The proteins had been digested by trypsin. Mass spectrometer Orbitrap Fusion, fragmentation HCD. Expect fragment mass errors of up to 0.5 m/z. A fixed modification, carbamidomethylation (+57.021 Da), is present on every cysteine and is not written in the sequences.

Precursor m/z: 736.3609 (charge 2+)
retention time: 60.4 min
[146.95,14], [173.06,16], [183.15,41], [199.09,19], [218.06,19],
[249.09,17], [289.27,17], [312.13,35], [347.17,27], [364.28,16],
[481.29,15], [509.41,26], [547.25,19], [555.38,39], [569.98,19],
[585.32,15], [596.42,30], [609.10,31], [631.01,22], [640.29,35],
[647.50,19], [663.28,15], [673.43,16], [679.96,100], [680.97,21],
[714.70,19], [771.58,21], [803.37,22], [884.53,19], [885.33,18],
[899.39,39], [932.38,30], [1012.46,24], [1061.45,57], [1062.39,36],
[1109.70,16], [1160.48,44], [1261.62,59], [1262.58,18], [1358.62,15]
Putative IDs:
#1 LPTVEEYMGYAAK: 99%
Elemental formula: C67H102N14O21S
Calculated mass: 1470.7065 Da
Bond coverage: 11 of 12
Order not fixed by the main ion series: G9-Y10
What each peak is:
146.95 → y1
218.06 → y2
289.27 → y3
509.41 → y5
640.29 → y6
803.37 → y7
932.38 → y8
1061.45 → y9
1160.48 → y10
1261.62 → y11
1358.62 → y12
679.96 → y12++
312.13 → b3
183.15 → a2
1062.39 → y9 iso1
1262.58 → y11 iso1